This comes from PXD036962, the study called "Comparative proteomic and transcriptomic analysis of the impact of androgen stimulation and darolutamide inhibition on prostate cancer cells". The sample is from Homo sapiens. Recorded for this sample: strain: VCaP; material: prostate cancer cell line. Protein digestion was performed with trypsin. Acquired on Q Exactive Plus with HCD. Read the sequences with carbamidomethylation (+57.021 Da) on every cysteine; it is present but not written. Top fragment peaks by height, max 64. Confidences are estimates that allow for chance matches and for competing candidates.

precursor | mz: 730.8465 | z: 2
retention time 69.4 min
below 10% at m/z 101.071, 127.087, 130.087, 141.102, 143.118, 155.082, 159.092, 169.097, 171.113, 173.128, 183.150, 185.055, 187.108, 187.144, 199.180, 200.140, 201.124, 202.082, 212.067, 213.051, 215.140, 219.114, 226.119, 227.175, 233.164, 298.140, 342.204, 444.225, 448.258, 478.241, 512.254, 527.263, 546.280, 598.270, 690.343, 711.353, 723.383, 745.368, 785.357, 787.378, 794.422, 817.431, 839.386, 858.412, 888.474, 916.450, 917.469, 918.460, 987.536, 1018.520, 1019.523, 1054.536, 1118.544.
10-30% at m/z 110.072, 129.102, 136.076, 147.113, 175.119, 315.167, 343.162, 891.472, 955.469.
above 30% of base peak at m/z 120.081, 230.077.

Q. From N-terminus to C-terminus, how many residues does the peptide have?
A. Peptide length = 12 residues.

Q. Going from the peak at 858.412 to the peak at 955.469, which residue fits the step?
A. Observed difference: 97.057. Matching residue: proline (P). Residue mass: 97.053.

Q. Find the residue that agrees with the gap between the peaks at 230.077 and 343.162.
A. The step is 113.085; leucine or isoleucine (L/I) has residue mass 113.084 and matches it.

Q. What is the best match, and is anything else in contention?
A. DNIYPAFQM[Oxidation]FAK [0.99]

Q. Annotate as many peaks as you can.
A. 101.07 = imm(Q), 120.08 = imm(F), 129.10 = y1-H2O, 130.09 = y1-NH3, 136.08 = imm(Y), 141.10 = int. PA-CO, 147.11 = y1, 169.10 = int. PA, 200.14 = y2-H2O, 201.12 = y2-NH3, 202.08 = a2, 212.07 = b2-H2O, 213.05 = b2-NH3, 219.11 = int. AF, 230.08 = b2, 315.17 = a3, 343.16 = b3, 444.23 = int. PAFQ, 448.26 = y4-CH4SO, 478.24 = y8 2+, 512.25 = y4, 723.38 = y6-CH4SO, 787.38 = y6, 794.42 = y7-CH4SO, 858.41 = y7, 891.47 = y8-CH4SO, 955.47 = y8, 1054.54 = y9-CH4SO, 1118.54 = y9
Likely interfering peptide: TAPATM[Oxidation]STPTILVATAVHAYR (3+), giving 175.12 = y1, 546.28 = y4, 817.43 = y7, 888.47 = y8, 987.54 = y9